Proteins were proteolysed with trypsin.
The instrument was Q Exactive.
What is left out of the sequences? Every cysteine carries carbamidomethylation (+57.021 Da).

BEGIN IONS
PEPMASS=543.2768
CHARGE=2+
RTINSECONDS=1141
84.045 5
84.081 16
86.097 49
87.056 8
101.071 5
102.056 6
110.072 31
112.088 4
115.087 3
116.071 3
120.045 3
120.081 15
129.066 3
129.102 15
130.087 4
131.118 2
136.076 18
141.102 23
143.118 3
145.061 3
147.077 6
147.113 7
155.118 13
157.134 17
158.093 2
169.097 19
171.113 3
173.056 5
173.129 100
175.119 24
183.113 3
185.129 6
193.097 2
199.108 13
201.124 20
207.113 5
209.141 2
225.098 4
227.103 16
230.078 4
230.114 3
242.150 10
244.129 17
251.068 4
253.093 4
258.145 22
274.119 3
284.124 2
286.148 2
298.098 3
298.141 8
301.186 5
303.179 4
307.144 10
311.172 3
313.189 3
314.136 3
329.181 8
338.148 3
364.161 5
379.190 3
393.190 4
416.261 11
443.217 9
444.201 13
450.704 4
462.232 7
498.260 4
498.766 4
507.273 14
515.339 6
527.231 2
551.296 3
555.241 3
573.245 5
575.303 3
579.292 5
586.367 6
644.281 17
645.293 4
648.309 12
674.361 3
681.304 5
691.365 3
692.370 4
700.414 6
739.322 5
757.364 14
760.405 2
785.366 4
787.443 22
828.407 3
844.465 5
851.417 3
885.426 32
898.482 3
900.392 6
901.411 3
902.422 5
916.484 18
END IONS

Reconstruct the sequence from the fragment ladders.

Since the precursor at m/z 543.2768 has charge 2+, its neutral mass is 1084.539 Da.

y series, reading in from the C-terminus, initial value water plus a proton (19.018):
y1 147.113: +128.095 = K
y2 307.144: +160.031 = C(+57.02)
y3 444.201: +137.057 = H
y4 573.245: +129.044 = E
y5 644.281: +71.036 = A
y6 757.364: +113.083 = L/I
y7 828.407: +71.043 = A
y8 885.426: +57.019 = G
Going from the last y ion to the whole peptide (MH+): 200.12 = tentatively L/I + S, or T + V, order unknown

With a proton (1.007) as the starting point, the b ladder from the N-terminus reads:
b2 201.124: +200.117 = tentatively L/I + S, or T + V, order unknown
b3 258.145: +57.021 = G
b4 329.181: +71.036 = A

Putting the steps together: {200.117}GALAEHCK. This is not a full sequence. Read L as L or I.

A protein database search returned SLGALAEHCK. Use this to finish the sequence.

SL accounts for the 200.117 gap (calc. 200.116).
Total: 1084.534 Da calculated, 1084.539 Da from the precursor.

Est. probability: 0.99
Annotation:
- y1+, 147.113
- y2+, 307.144
- y3+, 444.201
- y4+, 573.245
- y5+, 644.281
- y6+, 757.364
- y6++, 379.190
- y7+, 828.407
- y8+, 885.426
- y8++, 443.217
- b2+, 201.124
- b3+, 258.145
- b4+, 329.181
- y1-H2O+, 129.102
- y1-NH3+, 130.087
- y4-H2O+, 555.241
- y5-NH3++, 314.136
- b2-H2O+, 183.113
- b4-H2O+, 311.172
- a2+, 173.129
- a4+, 301.186
- int. GA-CO, 101.071
- int. GA, 129.066
- int. LG-CO, 143.118
- int. AL-CO, 157.134
- int. LG, 171.113
- int. AL, 185.129
- int. LGA, 242.150
- int. HC, 298.098
- int. GALA, 313.189
- int. AEH, 338.148
- Imm-E-H2O, 84.045
- Imm-K-NH3, 84.081
- Imm-L/I, 86.097
- Imm-E, 102.056
- Imm-H, 110.072
Another precursor seems to contribute: APESNAVLQR, 2+, precursor 542.79. Ions: b2+ 169.097, y1+ 175.119, b3+ 298.141, y2+ 303.179, y3+ 416.261, y5+ 586.367, y6+ 700.414, y7+ 787.443, y8+ 916.484